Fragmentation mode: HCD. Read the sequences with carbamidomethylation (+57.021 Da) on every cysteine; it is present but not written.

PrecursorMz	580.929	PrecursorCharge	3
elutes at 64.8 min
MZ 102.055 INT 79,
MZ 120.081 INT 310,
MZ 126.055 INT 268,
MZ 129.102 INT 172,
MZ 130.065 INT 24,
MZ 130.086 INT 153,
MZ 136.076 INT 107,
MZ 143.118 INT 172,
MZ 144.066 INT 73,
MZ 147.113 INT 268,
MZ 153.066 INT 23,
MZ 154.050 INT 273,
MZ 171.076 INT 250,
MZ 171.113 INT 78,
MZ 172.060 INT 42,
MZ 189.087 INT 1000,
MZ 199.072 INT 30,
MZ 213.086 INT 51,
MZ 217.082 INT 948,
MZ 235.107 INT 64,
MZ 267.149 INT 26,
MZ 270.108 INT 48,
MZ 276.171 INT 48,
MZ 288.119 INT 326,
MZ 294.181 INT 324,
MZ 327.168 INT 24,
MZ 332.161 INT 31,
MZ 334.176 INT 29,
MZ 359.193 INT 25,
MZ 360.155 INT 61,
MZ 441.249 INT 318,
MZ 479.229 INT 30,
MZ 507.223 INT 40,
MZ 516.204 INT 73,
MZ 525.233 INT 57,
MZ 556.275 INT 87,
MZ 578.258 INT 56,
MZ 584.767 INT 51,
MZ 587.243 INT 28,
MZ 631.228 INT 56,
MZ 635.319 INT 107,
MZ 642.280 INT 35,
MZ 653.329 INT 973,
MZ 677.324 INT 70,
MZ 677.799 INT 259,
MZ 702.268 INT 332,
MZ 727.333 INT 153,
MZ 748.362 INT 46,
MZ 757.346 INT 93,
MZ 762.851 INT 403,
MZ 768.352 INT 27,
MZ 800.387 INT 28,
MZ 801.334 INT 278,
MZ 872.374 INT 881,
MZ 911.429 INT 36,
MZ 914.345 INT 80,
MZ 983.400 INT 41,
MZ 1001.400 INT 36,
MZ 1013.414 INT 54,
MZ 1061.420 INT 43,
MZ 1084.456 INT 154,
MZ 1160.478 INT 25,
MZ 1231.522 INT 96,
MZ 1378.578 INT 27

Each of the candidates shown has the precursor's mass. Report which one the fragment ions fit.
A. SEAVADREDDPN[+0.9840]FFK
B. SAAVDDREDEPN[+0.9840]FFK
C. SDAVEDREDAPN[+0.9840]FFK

The peptide is SEAVADREDDPN[+0.9840]FFK (A). b and y ions matched: 14 for A, 6 for B and 6 for C.

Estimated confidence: 0.99
Fragment annotation: 147.113 -> y1, 294.181 -> y2, 441.249 -> y3, 556.275 -> y4, 653.329 -> y5, 327.168 -> y5^2+, 768.352 -> y6, 584.767 -> y9^2+, 642.280 -> y10^2+, 677.799 -> y11^2+, 727.333 -> y12^2+, 762.851 -> y13^2+, 217.082 -> b2, 288.119 -> b3, 129.102 -> y1-H2O, 130.086 -> y1-NH3, 276.171 -> y2-H2O, 199.072 -> b2-H2O, 270.108 -> b3-H2O, 189.087 -> a2, 143.118 -> internal-AV-CO, 171.113 -> internal-AV, 213.086 -> internal-DP, 360.155 -> internal-PN[+0.9840]F, 507.223 -> internal-PN[+0.9840]FF, 516.204 -> internal-DRED, 102.055 -> imm(E), 120.081 -> imm(F)